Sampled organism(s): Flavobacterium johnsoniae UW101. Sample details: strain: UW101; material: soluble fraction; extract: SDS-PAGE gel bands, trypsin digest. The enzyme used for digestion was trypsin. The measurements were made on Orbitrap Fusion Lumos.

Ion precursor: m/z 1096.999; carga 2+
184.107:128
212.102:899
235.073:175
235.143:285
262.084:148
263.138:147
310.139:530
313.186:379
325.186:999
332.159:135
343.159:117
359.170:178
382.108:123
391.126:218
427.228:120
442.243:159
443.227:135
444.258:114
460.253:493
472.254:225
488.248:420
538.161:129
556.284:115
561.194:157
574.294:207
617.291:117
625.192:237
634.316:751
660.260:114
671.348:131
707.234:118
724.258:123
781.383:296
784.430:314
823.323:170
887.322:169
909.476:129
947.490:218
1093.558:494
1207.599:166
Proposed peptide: VYSM(ox)M(ox)NEVNPSKFPNLYQ
Chance of being right: 0.90
Modifications: oxidation on M4 and oxidation on M5
Chemical formula: C97H145N23O31S2
Calculated monoisotopic mass: 2191.9918 Da
Explained intensity: 67%
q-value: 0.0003
Protein match: 3-methyl-2-oxobutanoate dehydrogenase (2-methylpropanoyl-transferring) (Fjoh_4512, A5FBA2)
Protein positions: 787-804
Species: Flavobacterium johnsoniae
Stretches of unproven order: V1-Y2, S3-E7, P10-S11, P14-L16, Y17-Q18
Peak annotations: 310.139 -> y2; 634.316 -> y5; 781.383 -> y6; 909.476 -> y7; 1093.558 -> y9; 1207.599 -> y10; 263.138 -> b2; 887.322 -> b7; 617.291 -> y5-NH3; 332.159 -> b3-H2O; 823.323 -> b7-CH4SO; 235.143 -> a2; 313.186 -> int. PSK; 325.186 -> int. PNL; 343.159 -> int. NEV; 359.170 -> int. FPN; 382.108 -> int. SM(ox)M(ox); 391.126 -> int. M(ox)NE; 427.228 -> int. NPSK; 460.253 -> int. PSKF; 472.254 -> int. FPNL; 488.248 -> int. PNLY; 538.161 -> int. M(ox)M(ox)NE; 671.348 -> int. PSKFPN